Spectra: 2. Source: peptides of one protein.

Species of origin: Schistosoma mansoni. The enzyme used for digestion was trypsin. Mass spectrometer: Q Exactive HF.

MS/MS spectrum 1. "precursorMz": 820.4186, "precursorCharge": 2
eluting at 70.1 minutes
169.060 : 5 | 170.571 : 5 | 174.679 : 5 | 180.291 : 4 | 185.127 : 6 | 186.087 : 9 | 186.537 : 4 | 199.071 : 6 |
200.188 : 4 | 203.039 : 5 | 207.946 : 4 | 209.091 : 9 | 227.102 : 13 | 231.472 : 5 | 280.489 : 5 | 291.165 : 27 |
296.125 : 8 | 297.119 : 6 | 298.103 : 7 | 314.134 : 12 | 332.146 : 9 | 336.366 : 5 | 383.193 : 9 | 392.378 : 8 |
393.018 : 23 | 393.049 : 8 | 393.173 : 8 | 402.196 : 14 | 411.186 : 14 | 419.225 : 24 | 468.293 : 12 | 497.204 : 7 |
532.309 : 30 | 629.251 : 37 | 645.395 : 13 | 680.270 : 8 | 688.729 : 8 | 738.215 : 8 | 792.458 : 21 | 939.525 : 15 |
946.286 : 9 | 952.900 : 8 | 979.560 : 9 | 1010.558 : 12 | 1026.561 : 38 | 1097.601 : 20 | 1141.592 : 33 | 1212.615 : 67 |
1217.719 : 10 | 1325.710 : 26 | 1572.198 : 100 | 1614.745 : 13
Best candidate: QGELADSFFLIQSGK
Confidence: 99%
Fragment ions:
m/z 1212.615: y11
m/z 1026.561: y9
m/z 1141.592: y10
m/z 532.309: y5
m/z 291.165: y3
m/z 1325.710: y12
m/z 419.225: y4
m/z 792.458: y7
m/z 939.525: y8
m/z 411.186: b4-NH3
m/z 402.196: y4-NH3
m/z 645.395: y6
m/z 186.087: b2
m/z 497.204: internal DSFF
m/z 298.103: b3-NH3
m/z 297.119: b3-H2O
m/z 185.127: internal LA
m/z 169.060: b2-NH3

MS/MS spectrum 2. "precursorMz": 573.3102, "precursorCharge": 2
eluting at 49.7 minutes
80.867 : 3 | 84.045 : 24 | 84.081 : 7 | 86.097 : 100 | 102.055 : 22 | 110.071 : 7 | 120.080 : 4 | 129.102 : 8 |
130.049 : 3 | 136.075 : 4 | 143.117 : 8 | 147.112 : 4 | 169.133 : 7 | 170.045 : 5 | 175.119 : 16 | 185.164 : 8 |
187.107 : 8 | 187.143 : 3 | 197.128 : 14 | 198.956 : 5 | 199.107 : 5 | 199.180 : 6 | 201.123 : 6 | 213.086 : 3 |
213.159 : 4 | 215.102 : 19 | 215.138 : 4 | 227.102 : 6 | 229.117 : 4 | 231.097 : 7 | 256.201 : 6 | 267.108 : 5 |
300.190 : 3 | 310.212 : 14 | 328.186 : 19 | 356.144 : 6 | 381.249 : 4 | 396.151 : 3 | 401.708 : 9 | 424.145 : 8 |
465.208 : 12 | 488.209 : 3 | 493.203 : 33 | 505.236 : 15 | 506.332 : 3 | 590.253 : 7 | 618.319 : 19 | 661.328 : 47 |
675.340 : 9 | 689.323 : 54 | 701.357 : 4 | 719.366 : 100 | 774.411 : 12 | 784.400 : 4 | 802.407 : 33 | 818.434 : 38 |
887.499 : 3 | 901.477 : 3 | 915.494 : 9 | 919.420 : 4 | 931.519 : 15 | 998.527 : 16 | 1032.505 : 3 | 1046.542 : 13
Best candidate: VDLVTLTNDR
Confidence: 99%
Fragment ions:
m/z 86.097: L/I immonium
m/z 719.366: y6
m/z 818.434: y7
m/z 618.319: y5
m/z 328.186: b3
m/z 215.102: b2
m/z 175.119: y1
m/z 505.236: y4
m/z 931.519: y8
m/z 197.128: internal TL-H2O
m/z 1046.542: y9
m/z 187.107: a2
m/z 185.164: internal LV-CO
m/z 201.123: internal VT
m/z 229.117: internal DL
m/z 215.138: internal TL
m/z 213.159: internal LV
m/z 701.357: y6-H2O
m/z 488.209: y4-NH3
m/z 187.143: internal TL-CO
m/z 300.190: a3

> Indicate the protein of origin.
cGMP-dependent protein kinase 1 (cGK1, E7BBH9).

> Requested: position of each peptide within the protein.
QGELADSFFLIQSGK (558-572), VDLVTLTNDR (736-745).

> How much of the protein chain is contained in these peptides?
25/1034 residues (2%).